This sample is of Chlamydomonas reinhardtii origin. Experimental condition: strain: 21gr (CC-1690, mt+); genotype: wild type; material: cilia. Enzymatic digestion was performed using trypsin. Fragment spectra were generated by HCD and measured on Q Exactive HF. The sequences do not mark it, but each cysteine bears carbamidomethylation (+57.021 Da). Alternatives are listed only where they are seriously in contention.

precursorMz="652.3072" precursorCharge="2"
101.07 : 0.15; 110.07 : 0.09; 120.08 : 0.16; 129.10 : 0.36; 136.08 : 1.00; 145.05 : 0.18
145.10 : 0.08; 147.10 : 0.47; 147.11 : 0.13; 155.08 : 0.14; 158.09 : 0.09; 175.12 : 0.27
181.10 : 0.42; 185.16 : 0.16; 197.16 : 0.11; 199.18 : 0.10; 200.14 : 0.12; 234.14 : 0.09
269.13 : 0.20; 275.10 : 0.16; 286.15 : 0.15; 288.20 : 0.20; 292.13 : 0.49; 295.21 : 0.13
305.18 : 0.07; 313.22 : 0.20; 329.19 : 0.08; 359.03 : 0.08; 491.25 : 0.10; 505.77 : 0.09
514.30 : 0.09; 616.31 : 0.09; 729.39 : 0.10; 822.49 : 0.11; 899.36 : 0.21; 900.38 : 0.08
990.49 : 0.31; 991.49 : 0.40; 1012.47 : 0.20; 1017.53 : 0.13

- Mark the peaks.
  101.07 (imm(Q)); 120.08 (imm(F)); 129.10 (y_1-H2O); 136.08 (imm(Y)); 147.11 (y_1); 234.14 (y_2); 275.10 (b_2-NH3); 292.13 (b_2); 305.18 (y_3); 491.25 (y_5); 1012.47 (y_9)

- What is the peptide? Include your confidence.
  YQIFCTGEASK
ID confidence: confident

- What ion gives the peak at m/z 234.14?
  The signal at m/z 234.14 corresponds to y_2, namely the last 2 residues (SK), charge 1+.